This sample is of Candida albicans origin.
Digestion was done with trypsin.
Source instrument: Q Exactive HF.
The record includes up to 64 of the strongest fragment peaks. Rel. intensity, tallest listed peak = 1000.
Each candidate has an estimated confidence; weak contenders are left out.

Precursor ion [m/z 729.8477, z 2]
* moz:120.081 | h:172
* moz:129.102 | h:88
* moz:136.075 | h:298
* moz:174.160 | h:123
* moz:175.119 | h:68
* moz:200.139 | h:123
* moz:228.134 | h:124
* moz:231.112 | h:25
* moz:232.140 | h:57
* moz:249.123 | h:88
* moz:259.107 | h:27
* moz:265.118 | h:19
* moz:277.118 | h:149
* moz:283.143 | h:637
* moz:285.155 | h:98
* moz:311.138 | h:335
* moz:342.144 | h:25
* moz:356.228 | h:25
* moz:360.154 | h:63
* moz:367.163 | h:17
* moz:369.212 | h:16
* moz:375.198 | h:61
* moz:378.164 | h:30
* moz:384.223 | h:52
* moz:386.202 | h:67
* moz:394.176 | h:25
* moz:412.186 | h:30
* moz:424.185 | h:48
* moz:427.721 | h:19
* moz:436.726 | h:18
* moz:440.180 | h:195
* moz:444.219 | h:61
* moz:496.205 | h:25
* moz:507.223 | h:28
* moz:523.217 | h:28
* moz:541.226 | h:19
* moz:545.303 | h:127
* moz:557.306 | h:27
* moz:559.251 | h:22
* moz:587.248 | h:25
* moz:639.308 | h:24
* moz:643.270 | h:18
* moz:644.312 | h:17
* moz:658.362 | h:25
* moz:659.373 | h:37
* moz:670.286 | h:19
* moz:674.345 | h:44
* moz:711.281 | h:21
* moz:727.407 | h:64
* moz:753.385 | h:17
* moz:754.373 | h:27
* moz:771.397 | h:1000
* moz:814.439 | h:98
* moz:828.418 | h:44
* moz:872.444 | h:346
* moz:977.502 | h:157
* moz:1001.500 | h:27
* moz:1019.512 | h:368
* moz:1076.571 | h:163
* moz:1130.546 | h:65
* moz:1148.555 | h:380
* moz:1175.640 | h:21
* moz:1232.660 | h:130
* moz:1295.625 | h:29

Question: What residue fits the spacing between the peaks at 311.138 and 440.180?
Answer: The spacing comes out at 129.042. That corresponds to glutamate (E), residue mass 129.043.

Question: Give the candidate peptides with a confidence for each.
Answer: YFEFTPEGIAER (prob. 99%)

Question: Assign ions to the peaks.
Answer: y7 (771.40) | a2 (283.14) | y10 (1148.56) | y9 (1019.51) | y8 (872.44) | b2 (311.14) | Imm-Y (136.08) | b3 (440.18) | Imm-F (120.08) | internal FE (277.12) | y5 (545.30) | internal FT (249.12) | y1 (175.12) | y7^2+ (386.20) | y10-H2O (1130.55) | internal EFT-H2O (360.15) | y3 (375.20) | internal FEF (424.19) | y6 (674.35) | a3 (412.19) | internal EFT (378.16) | y11 (1295.63) | y7-NH3 (754.37) | y9-H2O (1001.50) | internal FE-H2O (259.11) | b4 (587.25) | internal FT-H2O (231.11) | y11-H2O^2+ (639.31) | a4 (559.25) | y8-H2O^2+ (427.72) | b5-H2O (670.29) | y8^2+ (436.73) | y7-H2O (753.39)
Likely also present: NIGVVYSGLLPDGR [z=2] - b2 (228.13) | y2 (232.14) | b3 (285.16) | b4 (384.22) | y4 (444.22) | y5 (557.31) | y7 (727.41) | y8 (814.44) | y9 (977.50) | y10 (1076.57) | y11 (1175.64) | y12 (1232.66)